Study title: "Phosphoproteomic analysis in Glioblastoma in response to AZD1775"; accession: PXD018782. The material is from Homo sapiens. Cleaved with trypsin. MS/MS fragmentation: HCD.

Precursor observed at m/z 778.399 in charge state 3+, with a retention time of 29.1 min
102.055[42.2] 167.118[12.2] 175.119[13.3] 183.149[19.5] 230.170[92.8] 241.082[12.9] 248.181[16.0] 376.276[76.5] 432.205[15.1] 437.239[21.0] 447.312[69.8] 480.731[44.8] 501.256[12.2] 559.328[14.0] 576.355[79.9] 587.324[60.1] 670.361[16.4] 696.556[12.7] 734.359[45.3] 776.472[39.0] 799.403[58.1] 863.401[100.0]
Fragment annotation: imm(E) = 102.055, intact tag = 230.170, y1 = 376.276, int EPPL = 437.239, y2 = 447.312, a3 = 559.328, y3 = 576.355, b3 = 587.324, b4-CH4SO = 670.361, b4 = 734.359, y5 = 776.472, b5-CH4SO = 799.403, b5 = 863.401
ID: [TMT6plex]-EEVM[Oxidation]EPPLEEESLEAK[TMT6plex]
Assignment confidence: probable
Elemental formula: C95[13C]8H167N19[15N]2O37S; Matched intensity: 82%; Cleavages seen: 7 of 15; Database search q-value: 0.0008; Species: Homo sapiens; Observed mass: 2332.175 Da